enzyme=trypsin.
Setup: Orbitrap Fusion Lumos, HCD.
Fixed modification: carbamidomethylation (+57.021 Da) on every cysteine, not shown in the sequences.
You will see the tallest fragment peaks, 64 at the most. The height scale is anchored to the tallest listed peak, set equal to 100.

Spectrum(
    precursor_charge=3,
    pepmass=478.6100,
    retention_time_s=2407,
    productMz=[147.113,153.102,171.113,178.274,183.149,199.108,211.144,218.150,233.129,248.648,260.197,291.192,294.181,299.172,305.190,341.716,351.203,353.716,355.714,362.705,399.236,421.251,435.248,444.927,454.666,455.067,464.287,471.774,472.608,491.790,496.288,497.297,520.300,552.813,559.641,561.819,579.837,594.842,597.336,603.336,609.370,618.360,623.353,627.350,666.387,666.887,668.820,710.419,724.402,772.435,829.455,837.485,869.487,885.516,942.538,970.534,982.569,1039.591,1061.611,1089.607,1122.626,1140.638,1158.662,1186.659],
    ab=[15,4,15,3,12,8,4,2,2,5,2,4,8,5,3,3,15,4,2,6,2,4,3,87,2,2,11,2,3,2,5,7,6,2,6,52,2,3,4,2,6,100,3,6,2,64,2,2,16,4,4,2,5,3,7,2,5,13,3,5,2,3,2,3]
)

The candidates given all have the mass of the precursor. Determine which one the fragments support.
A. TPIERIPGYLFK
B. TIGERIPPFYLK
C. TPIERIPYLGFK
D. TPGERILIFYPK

Option: C; peptide: TPIERIPYLGFK. Ion matches (b and y): 17 for A, 3 for B, 20 for C and 4 for D.

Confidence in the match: confident, 99%
Labelled peaks: y1 = 147.11, a2 = 171.11, internal PI-CO = 183.15, b2 = 199.11, internal PI = 211.14, y2 = 294.18, b5++ = 299.17, y3 = 351.20, b6++ = 355.71, y6++ = 362.71, internal IER = 399.24, y11+++ = 444.93, y4 = 464.29, prec-H2O+++ = 472.61, internal PIER = 496.29, y8++ = 497.30, y9-H2O++ = 552.81, y9++ = 561.82, b5 = 597.34, internal PIERI = 609.37, y10++ = 618.36, y5 = 627.35, y11++ = 666.89, b6 = 710.42, y6 = 724.40, y7 = 837.49, a8 = 942.54, b8 = 970.53, y9 = 1122.63, b10 = 1140.64